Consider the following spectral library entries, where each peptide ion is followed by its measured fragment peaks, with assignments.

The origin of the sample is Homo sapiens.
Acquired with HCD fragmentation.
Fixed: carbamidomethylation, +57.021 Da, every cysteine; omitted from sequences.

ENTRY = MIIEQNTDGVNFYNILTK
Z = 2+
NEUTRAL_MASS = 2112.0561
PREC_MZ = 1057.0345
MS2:
119.980|1.6
120.082|2.6 = Imm-F
129.103|14.5 = y1-H2O
130.087|3.2 = y1-NH3
136.076|3.2 = Imm-Y
147.103|1.8
147.113|17.7 = y1
157.754|1.8
172.115|15.7
196.058|2.3
199.181|2.5 = internal-II-CO
212.104|12.4
215.139|10.0 = internal-LT
216.098|2.7 = internal-NT
217.137|89.6 = a2
226.083|2.7
227.175|3.8 = internal-II
230.150|4.3 = y2-H2O
240.098|4.0 = internal-EQ-H2O
243.109|9.2 = internal-QN
243.135|27.1 = internal-IE
245.132|100.0 = b2
248.160|30.8 = y2
258.109|10.1 = internal-EQ
262.121|3.0 = internal-NF
274.409|2.4
345.470|2.6
351.933|2.9
356.218|5.2 = internal-IIE
358.217|25.8 = b3
361.244|40.1 = y3
371.190|22.5 = internal-IEQ
372.149|3.2 = internal-EQN
374.174|4.5
419.240|3.3
425.181|5.8 = internal-NFY
437.174|3.2
442.154|3.7
455.187|3.6
474.330|15.7 = y4
485.234|3.1 = internal-IEQN
487.257|20.2 = b4
504.285|3.7 = internal-YNIL
562.119|3.1
583.228|3.7
588.371|31.3 = y5
593.963|3.2
636.868|3.4
639.986|2.9
681.304|3.2
751.433|23.5 = y6
804.912|4.5 = y14-H2O^2
811.881|3.9
812.386|6.3
830.408|5.1 = b7
898.506|15.9 = y7
932.469|3.6
1012.546|50.0 = y8
1040.523|5.8
1168.642|34.6 = y10
1283.657|28.2 = y11
1367.678|4.1 = y12-NH3
1384.712|25.4 = y12
1411.668|5.9
1412.649|5.2
1481.739|17.4 = y13-NH3
1498.753|23.7 = y13
1499.734|21.7
1500.757|4.9
1609.753|5.2
1610.796|6.0
1738.810|6.1
1755.882|5.6
1756.850|4.1
Probability correct: 99%

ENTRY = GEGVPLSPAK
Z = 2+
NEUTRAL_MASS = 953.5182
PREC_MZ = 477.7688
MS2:
110.072|1.6
120.081|1.4
129.103|26.0 = y1-H2O
141.066|6.3
147.114|4.6 = y1
159.077|10.3 = a2
173.129|1.5
175.120|1.8
183.150|1.5 = internal-PL-CO
185.092|1.3 = internal-SP
187.072|21.9 = b2
201.124|1.9 = y2-NH3
211.145|1.7 = internal-PL
218.150|2.0 = y2
226.082|2.1 = b3-H2O
241.119|2.1
244.094|37.4 = b3
256.130|1.9 = internal-SPA
297.158|15.7
297.193|1.8 = y3-H2O
298.141|1.8
298.176|2.2 = y3-NH3
306.691|8.9 = y6^2
315.167|29.1 = a4
315.204|28.9 = y3
343.162|5.5 = b4
355.071|1.3
384.227|2.3 = y4-H2O
402.236|15.2 = y4
454.975|3.2
466.268|2.1 = internal-PLSPA
468.762|1.7 = p-H2O^2
495.836|6.2
515.322|2.4 = y5
566.358|1.3
594.364|6.0 = y6-H2O
612.374|100.0 = y6
768.464|13.2 = y8
Probability correct: 99%

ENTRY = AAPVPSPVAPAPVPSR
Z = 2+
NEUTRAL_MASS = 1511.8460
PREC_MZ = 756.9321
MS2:
115.087|1.6 = a2
118.842|1.0
120.081|3.0
138.425|1.0
150.759|1.1
169.134|41.7 = internal-PV-CO
185.092|2.4 = internal-PS
197.129|20.8 = internal-PV
225.043|1.6
239.096|2.1
240.135|41.1 = b3
249.124|7.8
262.142|1.5
268.166|14.5 = internal-APV
277.119|9.8
294.954|1.9
299.063|2.5
307.068|1.5
311.208|12.9 = a4
339.203|9.9 = b4
359.205|7.1 = y3
381.213|12.8 = internal-PVPS
398.844|1.6
405.341|2.1
435.241|1.7
436.259|1.6 = b5
452.249|12.0 = internal-PSPVA
495.791|29.2 = y10^2
555.329|2.9 = y5
569.772|2.6
574.241|1.8
584.273|2.1
587.834|44.0 = y12^2
619.262|2.5
664.238|2.2
683.793|2.2
685.894|3.8 = y14^2
686.394|6.4
702.533|2.3
721.409|2.0 = y15^2
723.417|42.6 = y7
794.453|14.0 = y8
893.536|3.2
990.576|25.2 = y10
995.395|6.5
1077.607|7.8 = y11
1124.462|3.3
1174.661|100.0 = y12
1237.526|2.8
1273.731|2.5 = y13
1434.575|2.2
Probability correct: 99%

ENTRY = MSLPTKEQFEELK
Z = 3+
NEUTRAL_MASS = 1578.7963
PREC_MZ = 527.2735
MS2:
120.081|4.3 = Imm-F
129.102|5.3 = y1-H2O
130.086|1.0 = y1-NH3
134.993|2.2
136.076|1.8
146.063|2.2
147.113|2.0 = y1
171.112|1.1 = internal-PT-CO
173.129|1.3
187.108|1.6
191.085|10.8 = a2
197.129|1.5
199.108|1.5 = internal-PT
201.069|7.7 = b2-H2O
214.156|1.4
219.080|14.9 = b2
221.076|1.1
260.196|7.2 = y2
304.168|1.1 = a3
311.259|1.6
314.153|21.2 = b3-H2O
327.202|1.3 = internal-PTK
332.163|4.3 = b3
339.183|1.2
389.241|1.0 = y3
403.559|1.4
403.611|2.1
416.888|4.7 = y10^3
426.438|1.1
454.917|5.6
459.248|2.7
459.755|1.4
478.792|4.7
507.777|14.8
518.779|11.9
524.050|1.5
572.323|1.8
576.303|7.0 = y9^2
577.267|2.2
615.822|4.4 = y10-H2O^2
624.827|100.0 = y10^2
626.343|7.3
626.427|1.9
665.350|1.8 = y5
666.346|5.1
681.369|20.4 = y11^2
681.871|24.8 = y11^2 13C
716.381|1.8
724.885|36.0 = y12^2
729.880|1.3
739.503|1.3
760.449|1.7
793.408|1.6 = y6
813.415|4.5
867.398|3.1
922.450|3.8 = y7
989.463|1.8
990.446|1.5
1051.542|1.2
1103.537|2.1
1248.642|1.6 = y10
Probability correct: 99%

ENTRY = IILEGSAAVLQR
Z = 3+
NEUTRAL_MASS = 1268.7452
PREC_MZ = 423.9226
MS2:
110.072|4.3
115.087|1.5
120.081|14.3
127.087|1.0
129.102|10.1
130.087|1.8
143.118|9.7 = internal-AV-CO
147.113|5.7
158.092|1.8 = y1-NH3
171.113|3.8 = internal-AV
173.128|1.3
175.119|19.5 = y1
185.165|11.9 = internal-VL-CO
199.180|29.0 = a2
203.067|1.0
208.635|1.8 = y3^2
213.160|4.9 = internal-VL
215.139|10.5 = internal-LE-CO
225.580|1.5
226.118|1.2
227.175|16.2 = b2
234.145|1.9
241.066|1.1
242.150|4.5 = internal-LQ
243.134|10.6 = internal-LE
244.165|1.8
254.149|2.0
256.092|1.5
258.168|4.3 = y4^2
268.140|1.2
286.151|9.6 = y2-NH3
300.155|6.1 = internal-LEG
303.177|34.7 = y2
303.212|2.0
312.144|1.2
319.110|5.5
327.129|2.0
333.695|1.2
338.125|1.2
340.138|1.4
340.258|2.4 = b3
367.232|1.4
369.176|6.3
369.250|1.5
380.155|1.3
381.223|2.4
387.191|1.3
398.167|4.0
399.236|5.9 = y3-NH3
413.241|1.2 = internal-ILEG
416.261|100.0 = y3
426.282|4.0
440.213|2.3
443.737|1.4
458.223|2.0
460.251|1.7
469.300|2.3 = b4
477.250|1.2
480.317|1.3
482.263|2.2
498.300|1.8 = y4-NH3
500.276|1.5
511.250|1.7
515.329|48.5 = y4
527.600|3.9
528.262|2.1
529.263|5.3
529.781|1.5
544.310|1.8
553.298|4.3
571.313|5.2
586.366|29.0 = y5
588.365|2.6
595.347|5.9 = b6-H2O
613.358|1.8 = b6
623.341|1.7
625.344|2.0
642.344|6.6
656.400|1.7 = a7
657.405|8.5 = y6
666.385|5.7 = b7-H2O
684.395|7.6 = b7
709.179|1.4
731.441|1.6
737.417|2.1 = b8-H2O
750.358|1.2
753.389|1.2
755.426|2.4 = b8
773.376|5.0
801.457|18.8 = y8
837.300|1.5
886.474|1.6
930.487|7.0
931.506|4.8
1134.229|1.5
Probability correct: 99%